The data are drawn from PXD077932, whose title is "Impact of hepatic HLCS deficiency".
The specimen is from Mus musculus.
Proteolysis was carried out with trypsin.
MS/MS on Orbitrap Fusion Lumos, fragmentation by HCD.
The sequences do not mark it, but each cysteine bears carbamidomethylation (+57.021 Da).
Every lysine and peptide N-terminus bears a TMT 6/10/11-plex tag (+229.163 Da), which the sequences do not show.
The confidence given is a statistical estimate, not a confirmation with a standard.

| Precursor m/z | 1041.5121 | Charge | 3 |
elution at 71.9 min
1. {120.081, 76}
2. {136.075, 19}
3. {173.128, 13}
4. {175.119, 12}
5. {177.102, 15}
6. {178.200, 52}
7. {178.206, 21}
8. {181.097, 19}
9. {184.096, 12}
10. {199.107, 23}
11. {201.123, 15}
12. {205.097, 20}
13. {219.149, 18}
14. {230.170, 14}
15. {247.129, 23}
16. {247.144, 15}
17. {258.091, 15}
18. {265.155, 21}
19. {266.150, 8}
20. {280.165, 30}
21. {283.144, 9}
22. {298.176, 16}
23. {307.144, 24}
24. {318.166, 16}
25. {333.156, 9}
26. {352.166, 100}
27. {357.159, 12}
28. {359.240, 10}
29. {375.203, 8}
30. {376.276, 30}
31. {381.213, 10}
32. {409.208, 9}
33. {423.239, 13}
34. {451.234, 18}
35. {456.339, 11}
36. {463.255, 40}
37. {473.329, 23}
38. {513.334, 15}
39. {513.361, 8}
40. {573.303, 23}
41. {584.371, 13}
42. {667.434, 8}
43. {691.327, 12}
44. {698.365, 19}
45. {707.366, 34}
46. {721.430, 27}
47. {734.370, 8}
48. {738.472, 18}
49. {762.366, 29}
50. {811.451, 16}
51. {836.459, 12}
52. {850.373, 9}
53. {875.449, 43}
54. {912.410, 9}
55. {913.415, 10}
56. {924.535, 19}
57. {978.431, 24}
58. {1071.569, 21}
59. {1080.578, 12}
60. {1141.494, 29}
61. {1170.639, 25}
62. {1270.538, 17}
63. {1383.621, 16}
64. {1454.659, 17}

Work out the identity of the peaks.
175.119 is y1 +R; 359.240 is y3 +IA; 850.373 is y7; 978.431 is y9 +GA; 1141.494 is y10 +Y; 1270.538 is y11 +E; 1383.621 is y12 +L; 1454.659 is y13 +A; 456.339 is b2 +IL; 513.361 is b3 +G; 667.434 is b5 +PG; 738.472 is b6 +A; 924.535 is b8 +GE; 1071.569 is b9 +M[+15.9949]; 1170.639 is b10 +V; 136.075 is immonium Y; 230.170 is cleaved tag

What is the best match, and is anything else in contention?
* ILGPGAGEM[+15.9949]VNEAALALEYGASCEDIAR 99%

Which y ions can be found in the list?
y1, y3, y7, y9, y10, y11, y12 and y13.

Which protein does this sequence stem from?
Dihydrolipoyl dehydrogenase, mitochondrial (Dld, O08749), residues 455 to 482.

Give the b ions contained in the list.
b2, b3, b5, b6, b8, b9 and b10.